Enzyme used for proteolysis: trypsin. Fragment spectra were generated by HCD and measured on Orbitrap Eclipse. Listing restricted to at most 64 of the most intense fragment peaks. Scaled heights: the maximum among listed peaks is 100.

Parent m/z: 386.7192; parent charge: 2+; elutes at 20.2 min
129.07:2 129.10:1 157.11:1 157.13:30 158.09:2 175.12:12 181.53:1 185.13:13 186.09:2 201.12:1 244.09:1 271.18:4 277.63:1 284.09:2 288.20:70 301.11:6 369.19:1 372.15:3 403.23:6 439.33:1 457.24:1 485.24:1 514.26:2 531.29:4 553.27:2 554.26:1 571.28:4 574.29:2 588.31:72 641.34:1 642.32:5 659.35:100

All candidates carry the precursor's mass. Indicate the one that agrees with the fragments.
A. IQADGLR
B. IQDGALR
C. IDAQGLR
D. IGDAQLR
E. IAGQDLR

Candidate E: IAGQDLR.

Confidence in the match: 99%
Peak assignments:
- internal-AG, 129.07
- a2, 157.13
- y1-NH3, 158.09
- y1, 175.12
- b2, 185.13
- internal-GQ, 186.09
- internal-QD, 244.09
- y2-NH3, 271.18
- y2, 288.20
- internal-GQD, 301.11
- internal-AGQD, 372.15
- y3, 403.23
- b5, 485.24
- y4-NH3, 514.26
- y4, 531.29
- y5-NH3, 571.28
- y5, 588.31
- y6-H2O, 641.34
- y6-NH3, 642.32
- y6, 659.35